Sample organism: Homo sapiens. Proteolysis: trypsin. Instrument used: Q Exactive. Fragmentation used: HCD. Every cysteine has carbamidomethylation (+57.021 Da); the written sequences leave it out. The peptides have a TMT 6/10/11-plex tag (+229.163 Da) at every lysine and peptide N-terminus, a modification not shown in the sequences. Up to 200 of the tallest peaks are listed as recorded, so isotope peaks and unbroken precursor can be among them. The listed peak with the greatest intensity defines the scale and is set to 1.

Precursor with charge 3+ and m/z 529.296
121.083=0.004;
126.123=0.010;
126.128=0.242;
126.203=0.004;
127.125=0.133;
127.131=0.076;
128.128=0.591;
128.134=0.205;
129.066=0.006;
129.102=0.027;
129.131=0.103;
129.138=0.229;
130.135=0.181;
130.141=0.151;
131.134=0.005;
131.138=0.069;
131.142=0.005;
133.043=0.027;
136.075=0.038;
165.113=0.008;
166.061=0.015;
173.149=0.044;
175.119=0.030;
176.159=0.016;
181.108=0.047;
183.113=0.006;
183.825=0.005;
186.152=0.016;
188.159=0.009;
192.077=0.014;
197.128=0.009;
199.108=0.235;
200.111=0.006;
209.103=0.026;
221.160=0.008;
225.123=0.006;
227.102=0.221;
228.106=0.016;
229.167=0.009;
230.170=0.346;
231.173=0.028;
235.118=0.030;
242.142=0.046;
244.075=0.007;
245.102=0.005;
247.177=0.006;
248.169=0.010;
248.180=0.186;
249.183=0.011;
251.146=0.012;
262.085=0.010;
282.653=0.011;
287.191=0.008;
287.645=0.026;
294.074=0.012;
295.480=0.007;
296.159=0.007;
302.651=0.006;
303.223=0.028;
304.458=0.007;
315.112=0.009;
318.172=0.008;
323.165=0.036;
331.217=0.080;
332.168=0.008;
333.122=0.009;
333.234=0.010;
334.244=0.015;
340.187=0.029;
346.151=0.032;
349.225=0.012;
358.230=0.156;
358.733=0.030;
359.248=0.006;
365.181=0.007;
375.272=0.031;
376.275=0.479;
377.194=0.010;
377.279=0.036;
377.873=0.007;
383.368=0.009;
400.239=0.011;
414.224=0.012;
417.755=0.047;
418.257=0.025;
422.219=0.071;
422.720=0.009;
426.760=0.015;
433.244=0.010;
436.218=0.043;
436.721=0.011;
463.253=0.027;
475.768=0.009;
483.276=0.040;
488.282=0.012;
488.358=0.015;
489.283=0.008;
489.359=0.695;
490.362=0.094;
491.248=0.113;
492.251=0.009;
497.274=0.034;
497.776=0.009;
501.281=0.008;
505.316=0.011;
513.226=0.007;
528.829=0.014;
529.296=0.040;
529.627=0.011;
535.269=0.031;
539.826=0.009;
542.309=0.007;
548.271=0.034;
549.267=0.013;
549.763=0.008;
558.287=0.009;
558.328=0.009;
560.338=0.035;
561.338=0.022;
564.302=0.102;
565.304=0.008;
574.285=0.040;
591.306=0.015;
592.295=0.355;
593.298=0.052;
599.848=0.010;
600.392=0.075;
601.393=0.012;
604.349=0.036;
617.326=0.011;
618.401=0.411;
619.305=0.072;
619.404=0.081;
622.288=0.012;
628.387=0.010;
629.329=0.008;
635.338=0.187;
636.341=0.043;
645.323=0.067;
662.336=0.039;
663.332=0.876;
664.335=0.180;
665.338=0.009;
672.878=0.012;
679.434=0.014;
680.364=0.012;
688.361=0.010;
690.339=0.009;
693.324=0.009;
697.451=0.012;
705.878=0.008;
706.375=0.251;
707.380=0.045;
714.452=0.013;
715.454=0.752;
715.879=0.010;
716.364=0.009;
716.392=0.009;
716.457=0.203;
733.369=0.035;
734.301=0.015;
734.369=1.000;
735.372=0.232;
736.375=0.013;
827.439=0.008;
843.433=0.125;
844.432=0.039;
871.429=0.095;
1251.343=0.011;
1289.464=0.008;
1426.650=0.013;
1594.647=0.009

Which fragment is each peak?
* 734.369 = b5
* 663.332 = b4
* 715.454 = y4
* 489.359 = y2
* 128.128 = tag reporter
* 376.275 = y1
* 618.401 = y3
* 592.295 = b3
* 230.170 = intact tag
* 706.375 = a5
* 126.128 = tag reporter
* 199.108 = internal PE-CO
* 735.372 = b5 13C
* 129.138 = tag reporter
* 227.102 = internal PE
* 128.134 = tag reporter
* 635.338 = a4
* 130.135 = tag reporter
* 664.335 = b4 13C
* 358.230 = y4^2+
* 130.141 = tag reporter
* 127.125 = tag reporter
* 843.433 = a6
* 491.248 = b2
* 129.131 = tag reporter
* 564.302 = a3
* 871.429 = b6
* 490.362 = y2 13C
* 619.404 = y3 13C
* 331.217 = b1
* 127.131 = tag reporter
* 600.392 = y3-H2O
* 131.138 = tag reporter
* 645.323 = b4-H2O
* 593.298 = b3 13C
* 417.755 = y5-H2O^2+
* 181.108 = internal AH-CO
* 707.380 = a5 13C
* 436.218 = b6^2+
* 636.341 = a4 13C
* 574.285 = b3-H2O
* 529.296 = precursor^3+
* 844.432 = a6 13C
* 377.279 = y1 13C
* 358.733 = y4^2+ 13C
* 235.118 = internal HP
* 340.187 = internal PEL
* 231.173 = intact tag 13C
* 303.223 = a1
* 463.253 = a2
* 133.043 = Imm-C(cam)
* 209.103 = internal AH
* 418.257 = y5-H2O^2+ 13C
* 228.106 = internal PE 13C
* 426.760 = y5^2+
* 549.267 = b8^2+
* 736.375 = b5 13C2
* 349.225 = y4-H2O^2+
* 601.393 = y3-H2O 13C
* 529.627 = precursor^3+ 13C
* 436.721 = b6^2+ 13C
* 377.194 = internal AAHP
* 126.123 = tag reporter
* 262.085 = internal CT
* 492.251 = b2 13C
* 315.112 = internal CTA-H2O
* 333.122 = internal CTA
* 665.338 = b4 13C2
* 716.364 = b5-H2O
* 565.304 = a3 13C
* 244.075 = internal CT-H2O
* 200.111 = internal PE-CO 13C
* 359.248 = y1-NH3
* 131.142 = tag reporter
* 131.134 = tag reporter

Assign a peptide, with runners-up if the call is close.
TCTAAHPELK [very strong, 99%]

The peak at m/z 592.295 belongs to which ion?
Peak m/z 592.295 -> b3: the first 3 residues (TCT), charge 1+.

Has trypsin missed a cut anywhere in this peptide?
There are none.

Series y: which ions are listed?
y1, y2, y3, y4 and y5.